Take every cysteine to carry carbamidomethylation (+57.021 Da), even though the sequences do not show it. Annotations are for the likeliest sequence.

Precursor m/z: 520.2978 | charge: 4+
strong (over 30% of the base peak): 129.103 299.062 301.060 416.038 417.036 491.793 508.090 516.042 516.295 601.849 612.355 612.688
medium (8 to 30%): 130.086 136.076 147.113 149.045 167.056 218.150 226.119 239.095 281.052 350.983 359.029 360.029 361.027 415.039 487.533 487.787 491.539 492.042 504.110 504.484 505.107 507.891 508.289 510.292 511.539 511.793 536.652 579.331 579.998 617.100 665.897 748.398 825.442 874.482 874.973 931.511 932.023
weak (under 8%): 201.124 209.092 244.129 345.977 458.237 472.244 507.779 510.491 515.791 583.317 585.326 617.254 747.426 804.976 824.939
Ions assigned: 129.103 (y1-H2O+) | 130.086 (y1-NH3+) | 136.076 (immonium Y) | 147.113 (y1+) | 201.124 (y2-NH3+) | 218.150 (y2+) | 226.119 (b2-H2O+) | 244.129 (b2+) | 472.244 (b4+) | 491.539 (y17++++) | 491.793 (y17++++ iso1) | 492.042 (y17++++ iso2) | 515.791 (precursor-H2O++++) | 516.042 (precursor-NH3++++) | 516.295 (precursor-NH3++++ iso1) | 579.331 (y15+++) | 583.317 (b15+++) | 585.326 (b5+) | 601.849 (y11++) | 612.355 (y16+++) | 612.688 (y16+++ iso1) | 665.897 (y12++) | 747.426 (y13++) | 748.398 (b6+) | 824.939 (b14++) | 825.442 (b14++ iso1) | 874.482 (b15++)
Peptide call: DKVEIYKSFRPGDIVLAK [99%]
Elemental formula: C96H156N24O27 | Error: +2.4 ppm | Bonds covered: 11 of 17 | Protein's organism: Homo sapiens | Observed mass: 2077.162 Da

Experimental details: The biological source of the sample is Homo sapiens. Digestion: trypsin. Fragmentation method: HCD.